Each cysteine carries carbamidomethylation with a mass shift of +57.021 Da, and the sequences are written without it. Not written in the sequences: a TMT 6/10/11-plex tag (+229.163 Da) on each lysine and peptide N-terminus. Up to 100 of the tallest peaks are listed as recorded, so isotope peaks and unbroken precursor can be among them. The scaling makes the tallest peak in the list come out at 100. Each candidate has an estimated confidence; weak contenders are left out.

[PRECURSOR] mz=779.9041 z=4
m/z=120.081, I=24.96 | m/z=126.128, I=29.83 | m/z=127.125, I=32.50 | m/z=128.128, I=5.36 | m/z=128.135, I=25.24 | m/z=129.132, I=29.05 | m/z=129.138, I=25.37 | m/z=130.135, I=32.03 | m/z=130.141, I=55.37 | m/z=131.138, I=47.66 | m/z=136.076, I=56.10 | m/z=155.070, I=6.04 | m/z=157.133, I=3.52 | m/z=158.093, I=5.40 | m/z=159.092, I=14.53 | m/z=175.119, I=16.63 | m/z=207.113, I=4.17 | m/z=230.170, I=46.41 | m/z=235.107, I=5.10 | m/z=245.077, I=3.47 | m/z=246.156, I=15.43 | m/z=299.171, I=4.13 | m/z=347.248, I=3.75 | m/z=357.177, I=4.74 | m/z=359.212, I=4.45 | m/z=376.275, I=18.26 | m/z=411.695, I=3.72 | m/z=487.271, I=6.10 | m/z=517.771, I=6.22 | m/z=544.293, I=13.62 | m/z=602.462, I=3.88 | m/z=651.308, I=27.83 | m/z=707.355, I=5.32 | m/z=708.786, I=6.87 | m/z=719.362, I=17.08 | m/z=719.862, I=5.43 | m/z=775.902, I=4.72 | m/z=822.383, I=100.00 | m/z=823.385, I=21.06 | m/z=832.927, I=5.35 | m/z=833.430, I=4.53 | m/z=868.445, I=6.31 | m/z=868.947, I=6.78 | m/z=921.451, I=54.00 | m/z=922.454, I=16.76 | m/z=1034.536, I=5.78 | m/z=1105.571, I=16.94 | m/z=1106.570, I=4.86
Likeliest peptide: EQGYDVIAYLANIGQKEDFEEAR
Chance of being right: 0.99
PTMs: only the fixed ones
Formula: C133[13C]8H216N32[15N]2O45
Monoisotopic mass: 3115.5868 Da
Precursor mass error: +0.2 ppm
Share of listed intensity explained: 92%
Organism: Mus musculus
Neutral mass: 3115.587 Da
Residues the ladder does not order: Y9-L10, G14-D18, F19-E21
What each peak is: 175.119 y1, 246.156 y2, 651.308 y5, 719.362 y10++, 775.902 y11++, 832.927 y12++, 868.445 y13++, 359.212 b1, 487.271 b2, 544.293 b3, 707.355 b4, 822.383 b5, 921.451 b6, 1034.536 b7, 1105.571 b8, 158.093 y1-NH3, 207.113 internal AY-CO, 235.107 internal AY, 245.077 internal ED, 299.171 internal LAN, 120.081 Imm-F, 136.076 Imm-Y, 230.170 cleaved tag, 126.128 reporter, 127.125 reporter, 128.128 reporter, 128.135 reporter, 129.132 reporter, 129.138 reporter, 130.135 reporter, 130.141 reporter, 131.138 reporter, 719.862 y10++ isotope, 823.385 b5 isotope, 833.430 y12++ isotope, 868.947 y13++ isotope, 922.454 b6 isotope, 1106.570 b8 isotope

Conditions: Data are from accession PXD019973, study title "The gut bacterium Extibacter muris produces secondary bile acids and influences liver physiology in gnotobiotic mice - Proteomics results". Organism(s): Mus musculus. Digestion of the proteins employed trypsin. The instrument in this experiment was Q Exactive HF.